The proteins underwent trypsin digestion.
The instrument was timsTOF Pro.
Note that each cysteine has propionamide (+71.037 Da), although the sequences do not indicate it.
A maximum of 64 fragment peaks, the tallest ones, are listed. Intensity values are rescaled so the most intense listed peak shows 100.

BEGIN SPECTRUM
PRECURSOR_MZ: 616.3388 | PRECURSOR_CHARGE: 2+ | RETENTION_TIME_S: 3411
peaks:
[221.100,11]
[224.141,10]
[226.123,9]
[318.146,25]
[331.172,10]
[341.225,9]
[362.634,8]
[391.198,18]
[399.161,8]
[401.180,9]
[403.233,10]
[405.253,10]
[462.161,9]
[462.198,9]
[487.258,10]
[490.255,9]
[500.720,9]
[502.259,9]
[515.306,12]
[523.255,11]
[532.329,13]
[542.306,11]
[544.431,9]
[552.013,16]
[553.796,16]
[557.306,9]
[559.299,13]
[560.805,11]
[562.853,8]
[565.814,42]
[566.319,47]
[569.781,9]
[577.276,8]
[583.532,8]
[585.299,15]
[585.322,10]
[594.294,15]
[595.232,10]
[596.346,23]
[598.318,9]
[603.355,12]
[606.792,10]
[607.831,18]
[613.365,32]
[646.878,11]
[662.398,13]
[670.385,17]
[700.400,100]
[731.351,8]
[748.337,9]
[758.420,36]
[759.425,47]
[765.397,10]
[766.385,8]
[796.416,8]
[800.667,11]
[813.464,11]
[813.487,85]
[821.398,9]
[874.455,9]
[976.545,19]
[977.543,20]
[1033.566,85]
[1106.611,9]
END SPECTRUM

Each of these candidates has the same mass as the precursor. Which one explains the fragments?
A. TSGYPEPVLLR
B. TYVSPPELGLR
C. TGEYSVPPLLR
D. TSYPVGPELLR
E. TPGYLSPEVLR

Answer E: TPGYLSPEVLR.

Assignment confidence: very high, 99%
What each peak is: 700.400: y(6) | 1033.566: y(9) | 813.487: y(7) | 566.319: y(10)++ isotope | 565.814: y(10)++ | 613.365: y(5) | 318.146: internal PGY | 596.346: y(5)-NH3 | 977.543: y(8) isotope | 976.545: y(8) | 607.831: prec-NH3++ | 401.180: b(4)-H2O | 557.306: y(10)-NH3++